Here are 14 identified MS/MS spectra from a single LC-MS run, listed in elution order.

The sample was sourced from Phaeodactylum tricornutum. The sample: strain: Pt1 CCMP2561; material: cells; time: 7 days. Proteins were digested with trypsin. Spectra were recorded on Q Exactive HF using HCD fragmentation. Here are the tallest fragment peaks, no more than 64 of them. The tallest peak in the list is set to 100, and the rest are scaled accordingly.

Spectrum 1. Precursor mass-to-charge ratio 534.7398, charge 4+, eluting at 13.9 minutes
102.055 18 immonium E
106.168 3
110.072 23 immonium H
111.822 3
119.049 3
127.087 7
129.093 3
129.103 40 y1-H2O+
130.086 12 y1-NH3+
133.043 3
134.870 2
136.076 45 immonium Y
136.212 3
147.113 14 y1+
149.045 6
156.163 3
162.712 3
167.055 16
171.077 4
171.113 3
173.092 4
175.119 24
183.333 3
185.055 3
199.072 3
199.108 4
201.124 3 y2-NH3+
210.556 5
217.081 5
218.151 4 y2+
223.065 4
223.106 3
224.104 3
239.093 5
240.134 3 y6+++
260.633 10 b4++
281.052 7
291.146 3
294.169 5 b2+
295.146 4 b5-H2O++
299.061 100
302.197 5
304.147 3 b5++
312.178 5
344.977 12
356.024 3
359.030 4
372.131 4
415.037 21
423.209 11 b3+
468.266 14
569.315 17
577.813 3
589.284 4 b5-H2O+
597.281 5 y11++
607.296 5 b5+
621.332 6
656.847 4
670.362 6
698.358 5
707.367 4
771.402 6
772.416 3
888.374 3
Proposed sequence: RHEPSYGDSEGSDHYTVAK isolated at M+1
Confidence: 90%
Next best: nothing close
Elemental formula: C90H131N27O34 | Calculated monoisotopic mass: 2133.9352 Da | Explained intensity: 37% | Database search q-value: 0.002 | Protein: Tetratricopeptide SHNi-TPR domain-containing protein (PTTT1_LOCUS4168, A0A8J9SYD2)

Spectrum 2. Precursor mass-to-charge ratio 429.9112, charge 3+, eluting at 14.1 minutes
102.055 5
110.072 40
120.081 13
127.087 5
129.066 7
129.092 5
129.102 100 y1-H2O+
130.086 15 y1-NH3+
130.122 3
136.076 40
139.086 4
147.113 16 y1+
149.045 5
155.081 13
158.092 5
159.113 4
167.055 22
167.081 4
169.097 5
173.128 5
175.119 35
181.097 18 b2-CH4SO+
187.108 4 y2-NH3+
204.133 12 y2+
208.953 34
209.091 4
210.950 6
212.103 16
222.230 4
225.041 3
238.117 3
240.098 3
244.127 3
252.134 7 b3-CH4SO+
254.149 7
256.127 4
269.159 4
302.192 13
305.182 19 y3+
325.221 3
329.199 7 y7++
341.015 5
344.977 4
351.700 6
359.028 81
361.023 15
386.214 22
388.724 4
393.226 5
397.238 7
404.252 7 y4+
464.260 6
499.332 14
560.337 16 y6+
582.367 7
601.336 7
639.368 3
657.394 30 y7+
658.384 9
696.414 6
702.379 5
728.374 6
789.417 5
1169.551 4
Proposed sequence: M(ox)PASVKPGVVTGK isolated at M+1
Confidence: 99%
Next best: nothing close
Elemental formula: C56H99N15O17S | Calculated monoisotopic mass: 1285.7064 Da | Explained intensity: 31% | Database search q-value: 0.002

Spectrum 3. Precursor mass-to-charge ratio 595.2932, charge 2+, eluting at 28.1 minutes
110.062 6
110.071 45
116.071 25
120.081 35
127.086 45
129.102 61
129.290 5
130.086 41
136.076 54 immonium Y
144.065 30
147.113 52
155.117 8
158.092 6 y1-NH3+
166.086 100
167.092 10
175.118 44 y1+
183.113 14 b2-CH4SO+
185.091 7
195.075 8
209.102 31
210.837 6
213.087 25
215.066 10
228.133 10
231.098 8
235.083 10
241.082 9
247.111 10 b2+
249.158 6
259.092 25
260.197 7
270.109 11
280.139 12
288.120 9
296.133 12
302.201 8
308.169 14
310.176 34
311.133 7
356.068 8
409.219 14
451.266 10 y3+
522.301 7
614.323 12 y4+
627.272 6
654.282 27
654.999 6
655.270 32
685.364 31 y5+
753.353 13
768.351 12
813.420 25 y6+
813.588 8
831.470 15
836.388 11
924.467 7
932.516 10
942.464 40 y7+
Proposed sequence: VM(ox)EQAYLYR isolated at M+1
Confidence: 99%
Next best: nothing close
Elemental formula: C53H81N13O16S | Calculated monoisotopic mass: 1187.5645 Da | Explained intensity: 21% | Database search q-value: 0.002 | Protein: DUF4168 domain-containing protein (PHATRDRAFT_43124, B7FQQ3)

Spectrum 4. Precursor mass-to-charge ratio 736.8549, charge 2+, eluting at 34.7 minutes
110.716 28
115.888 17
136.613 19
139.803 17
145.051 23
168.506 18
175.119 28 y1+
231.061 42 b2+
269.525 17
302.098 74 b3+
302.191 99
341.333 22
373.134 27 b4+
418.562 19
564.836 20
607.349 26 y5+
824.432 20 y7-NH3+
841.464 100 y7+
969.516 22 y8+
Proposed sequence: DDAAEQPHLTAFR isolated at M+2
Confidence: 99%
Next best: nothing close
Elemental formula: C63H95N19O22 | Calculated monoisotopic mass: 1469.6899 Da | Explained intensity: 53% | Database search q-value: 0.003 | Protein: 60S ribosomal protein L3 (PHATR_13361, B5Y405)

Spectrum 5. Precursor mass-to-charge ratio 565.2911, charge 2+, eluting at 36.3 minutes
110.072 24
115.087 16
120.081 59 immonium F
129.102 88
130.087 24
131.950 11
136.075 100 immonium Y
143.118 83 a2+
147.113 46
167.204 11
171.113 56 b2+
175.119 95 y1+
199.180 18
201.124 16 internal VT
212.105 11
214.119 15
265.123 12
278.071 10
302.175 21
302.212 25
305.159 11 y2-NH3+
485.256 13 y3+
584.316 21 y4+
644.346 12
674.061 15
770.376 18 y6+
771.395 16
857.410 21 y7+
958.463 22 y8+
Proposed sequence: AVTSGEVYFR isolated at M+1
Confidence: 99%
Next best: nothing close
Elemental formula: C51H77N13O16 | Calculated monoisotopic mass: 1127.5611 Da | Explained intensity: 58% | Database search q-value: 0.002 | Protein: Uncharacterized protein (PTTT1_LOCUS46591, A0A8J9X959)

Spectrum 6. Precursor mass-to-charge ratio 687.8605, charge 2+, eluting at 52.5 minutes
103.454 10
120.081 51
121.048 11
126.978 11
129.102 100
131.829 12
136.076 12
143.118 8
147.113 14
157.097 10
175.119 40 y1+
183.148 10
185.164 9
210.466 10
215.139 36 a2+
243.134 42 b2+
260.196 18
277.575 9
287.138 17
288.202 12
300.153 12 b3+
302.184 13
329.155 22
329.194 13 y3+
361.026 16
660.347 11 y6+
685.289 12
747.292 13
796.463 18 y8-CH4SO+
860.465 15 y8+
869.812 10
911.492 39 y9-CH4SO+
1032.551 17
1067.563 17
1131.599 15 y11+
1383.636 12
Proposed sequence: IEGVDTVLM(ox)APGR isolated at M+1
Confidence: 99%
Next best: nothing close
Elemental formula: C58H100N16O20S | Calculated monoisotopic mass: 1372.7021 Da | Explained intensity: 34% | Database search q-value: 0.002 | Protein: Glutathione reductase (Gsr_2, B7FZC3)

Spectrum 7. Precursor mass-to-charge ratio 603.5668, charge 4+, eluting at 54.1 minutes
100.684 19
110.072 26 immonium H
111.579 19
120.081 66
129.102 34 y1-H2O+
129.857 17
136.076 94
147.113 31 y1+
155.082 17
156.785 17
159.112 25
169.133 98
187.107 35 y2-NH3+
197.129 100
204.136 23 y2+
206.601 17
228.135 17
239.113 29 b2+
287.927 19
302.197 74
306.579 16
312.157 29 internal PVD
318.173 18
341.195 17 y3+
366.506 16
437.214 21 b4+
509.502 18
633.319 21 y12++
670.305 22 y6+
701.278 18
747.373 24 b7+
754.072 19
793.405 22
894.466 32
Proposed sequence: THPTPVNVSVLPVDNAVEEAHGK isolated at M+1
Confidence: 90%
Next best: nothing close
Elemental formula: C105H168N30O35 | Calculated monoisotopic mass: 2409.2288 Da | Explained intensity: 29% | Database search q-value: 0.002 | Protein: UBL3-like ubiquitin domain-containing protein (PHATRDRAFT_46277, B7G0P2)

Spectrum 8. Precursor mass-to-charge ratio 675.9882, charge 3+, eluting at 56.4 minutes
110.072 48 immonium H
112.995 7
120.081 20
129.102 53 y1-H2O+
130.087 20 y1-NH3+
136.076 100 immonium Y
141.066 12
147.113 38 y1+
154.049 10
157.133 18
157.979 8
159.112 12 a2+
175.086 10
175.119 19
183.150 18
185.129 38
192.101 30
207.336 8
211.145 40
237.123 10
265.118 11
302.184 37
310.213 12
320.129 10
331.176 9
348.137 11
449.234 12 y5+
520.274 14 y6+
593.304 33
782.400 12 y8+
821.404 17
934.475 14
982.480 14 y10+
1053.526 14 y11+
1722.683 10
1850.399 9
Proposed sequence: VSM(ox)GSDAVHAAEAYVASGGTK isolated at M+2
Confidence: 90%
Next best: nothing close
Elemental formula: C84H134N24O32S | Calculated monoisotopic mass: 2022.9317 Da | Explained intensity: 45% | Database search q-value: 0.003 | Protein: Imidazole glycerol-phosphate synthase (PTTT1_LOCUS51730, A0A8J9X793)

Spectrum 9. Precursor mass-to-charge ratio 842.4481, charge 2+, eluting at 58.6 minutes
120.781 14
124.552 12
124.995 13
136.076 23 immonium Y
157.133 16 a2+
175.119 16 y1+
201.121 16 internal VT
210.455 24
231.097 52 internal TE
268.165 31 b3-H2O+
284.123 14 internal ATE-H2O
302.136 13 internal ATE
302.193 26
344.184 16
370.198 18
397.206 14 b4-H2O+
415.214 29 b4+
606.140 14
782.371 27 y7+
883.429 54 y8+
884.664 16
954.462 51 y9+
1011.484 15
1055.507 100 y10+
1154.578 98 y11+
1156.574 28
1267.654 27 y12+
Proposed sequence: IATEIVTATVSNYGSR isolated at M+2
Confidence: 90%
Next best: nothing close
Elemental formula: C72H120N20O26 | Calculated monoisotopic mass: 1680.8683 Da | Explained intensity: 75% | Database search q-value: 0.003 | Protein: DUF6824 domain-containing protein (PTTT1_LOCUS1649, A0A8J9X037)

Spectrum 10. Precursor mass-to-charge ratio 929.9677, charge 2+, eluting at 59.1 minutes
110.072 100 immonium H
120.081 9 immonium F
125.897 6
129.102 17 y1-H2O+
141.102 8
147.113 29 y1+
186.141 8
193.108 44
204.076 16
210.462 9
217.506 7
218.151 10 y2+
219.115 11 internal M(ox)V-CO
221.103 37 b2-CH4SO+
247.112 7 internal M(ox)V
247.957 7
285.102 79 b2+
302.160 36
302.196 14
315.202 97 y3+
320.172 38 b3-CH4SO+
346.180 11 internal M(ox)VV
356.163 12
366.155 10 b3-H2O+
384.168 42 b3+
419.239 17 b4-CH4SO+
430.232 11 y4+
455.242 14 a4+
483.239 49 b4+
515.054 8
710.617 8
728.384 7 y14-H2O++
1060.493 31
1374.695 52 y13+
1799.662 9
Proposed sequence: HM(ox)VVPSGNLETFVDPAK isolated at M+2
Confidence: 90%
Next best: nothing close
Elemental formula: C82H129N21O26S | Calculated monoisotopic mass: 1855.9138 Da | Explained intensity: 74% | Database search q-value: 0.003 | Protein: Uncharacterized protein (PTTT1_LOCUS13864, A0A8J9X341)

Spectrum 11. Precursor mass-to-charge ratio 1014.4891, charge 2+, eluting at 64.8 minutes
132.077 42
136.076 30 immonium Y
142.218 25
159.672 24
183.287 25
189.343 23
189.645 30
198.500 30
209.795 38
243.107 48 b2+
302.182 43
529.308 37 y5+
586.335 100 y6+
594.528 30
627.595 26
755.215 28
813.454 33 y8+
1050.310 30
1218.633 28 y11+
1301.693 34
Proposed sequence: NQYQQM(ox)YLENIGPGSLR isolated at M+1
Confidence: 90%
Next best: nothing close
Elemental formula: C87H135N25O29S | Calculated monoisotopic mass: 2025.9578 Da | Explained intensity: 39% | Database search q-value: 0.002 | Protein: Plastid lipid-associated protein/fibrillin conserved domain-containing protein (PTTT1_LOCUS49078, A0A8J9X9K9)

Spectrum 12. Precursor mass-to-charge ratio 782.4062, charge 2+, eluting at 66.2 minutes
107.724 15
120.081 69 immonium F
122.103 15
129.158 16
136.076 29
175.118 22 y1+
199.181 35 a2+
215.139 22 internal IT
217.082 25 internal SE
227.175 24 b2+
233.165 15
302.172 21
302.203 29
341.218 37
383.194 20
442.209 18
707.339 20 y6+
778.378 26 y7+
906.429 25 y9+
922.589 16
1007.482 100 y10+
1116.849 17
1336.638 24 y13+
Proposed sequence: LLSEITGAAAFEGQR isolated at M+1
Confidence: 85%
Next best: nothing close
Elemental formula: C68H111N19O23 | Calculated monoisotopic mass: 1561.8100 Da | Explained intensity: 61% | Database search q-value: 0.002 | Protein: NodB homology domain-containing protein (PHATRDRAFT_40052, B7GAC5)

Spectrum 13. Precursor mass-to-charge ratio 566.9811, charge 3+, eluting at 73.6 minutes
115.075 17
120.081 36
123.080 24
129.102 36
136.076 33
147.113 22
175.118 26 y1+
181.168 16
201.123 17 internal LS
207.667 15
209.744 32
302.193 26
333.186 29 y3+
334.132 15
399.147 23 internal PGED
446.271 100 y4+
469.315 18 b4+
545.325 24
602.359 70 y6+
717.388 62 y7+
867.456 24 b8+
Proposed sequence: KLNLPGEDLDGVLSAR isolated at M+2
Confidence: 90%
Next best: nothing close
Elemental formula: C73H125N21O25 | Calculated monoisotopic mass: 1695.9155 Da | Explained intensity: 56% | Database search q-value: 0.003 | Protein: FAD/NAD(P)-binding domain-containing protein (PTTT1_LOCUS4110, A0A8J9SVI1)

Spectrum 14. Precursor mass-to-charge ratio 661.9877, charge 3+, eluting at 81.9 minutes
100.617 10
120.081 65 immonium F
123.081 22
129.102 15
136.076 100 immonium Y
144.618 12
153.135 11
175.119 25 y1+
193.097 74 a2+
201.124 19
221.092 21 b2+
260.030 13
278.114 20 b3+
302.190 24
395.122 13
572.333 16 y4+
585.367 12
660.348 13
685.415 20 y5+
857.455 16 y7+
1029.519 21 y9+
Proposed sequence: GYGFITADGAGDGDIFLHR isolated at M+2
Confidence: 90%
Next best: nothing close
Elemental formula: C89H128N24O28 | Calculated monoisotopic mass: 1980.9330 Da | Explained intensity: 70% | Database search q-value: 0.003 | Protein: Cold-shock domain-containing protein (PTTT1_LOCUS29359, A0A8J9X845)